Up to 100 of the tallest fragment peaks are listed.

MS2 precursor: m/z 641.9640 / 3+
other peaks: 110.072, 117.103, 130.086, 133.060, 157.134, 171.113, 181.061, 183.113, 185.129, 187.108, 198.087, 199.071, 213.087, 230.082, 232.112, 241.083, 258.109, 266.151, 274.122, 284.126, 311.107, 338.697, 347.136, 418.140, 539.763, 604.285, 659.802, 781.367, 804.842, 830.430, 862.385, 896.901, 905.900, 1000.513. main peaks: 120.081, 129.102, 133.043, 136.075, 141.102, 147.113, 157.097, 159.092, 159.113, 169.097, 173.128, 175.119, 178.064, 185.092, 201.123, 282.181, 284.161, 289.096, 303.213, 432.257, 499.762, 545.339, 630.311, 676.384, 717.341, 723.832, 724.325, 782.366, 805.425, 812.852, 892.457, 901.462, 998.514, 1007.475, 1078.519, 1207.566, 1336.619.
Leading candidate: LSVC[Carbamidomethyl]QEEADSEMIEKR (confidence 99%)
Molecular formula: C77H130N22O31S2; Calculated monoisotopic mass: 1922.8714 Da; Precursor error: -0.6 ppm; Bond coverage: 14 of 15; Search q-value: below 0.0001; Protein: Uncharacterized protein (LOC101258335, A0A3Q7FDW1); Residues: 67-82; Residues whose order the peaks leave open: C4-Q5
Peak annotations:
imm. C(cam)	133.043
internal-SV-28	159.113
internal-SV-18	169.097
a2	173.128
y1	175.119
b2-18	183.113
internal-SV	187.108
b2	201.123
internal-QE	258.109
b3-18	282.181
internal-C[Carbamidomethyl]Q	289.096
y2	303.213
y5^2	338.697
internal-SVC[Carbamidomethyl]	347.136
internal-C[Carbamidomethyl]QE	418.140
y3	432.257
y9^2	539.763
y4	545.339
y10^2	604.285
y11-18^2	659.802
y5	676.384
y12-18^2	723.832
y12-17^2	724.325
y6	805.425
y13^2	812.852
y14^2	862.385
y7	892.457
y15-18^2	896.901
y15^2	905.900
y8	1007.475
y9	1078.519
y10	1207.566
y11	1336.619
Probable second peptide in the scan: SPVPALSPADAEK (2+, m/z 641.34): y1 147.113, b2 185.092, b3 284.161, y6 630.311, y7 717.341, y8 830.430, y9 901.462, y10 998.514

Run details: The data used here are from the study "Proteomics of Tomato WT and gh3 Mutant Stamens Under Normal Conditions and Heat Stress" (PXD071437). Taxon: Solanum lycopersicum. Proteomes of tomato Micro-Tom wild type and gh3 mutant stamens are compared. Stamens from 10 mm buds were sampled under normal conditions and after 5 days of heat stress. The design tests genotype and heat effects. Recorded for this sample: strain: Micro-Tom; material: stamens from 10 mm floral buds. For digestion, trypsin was used. Acquisition was done on Q Exactive.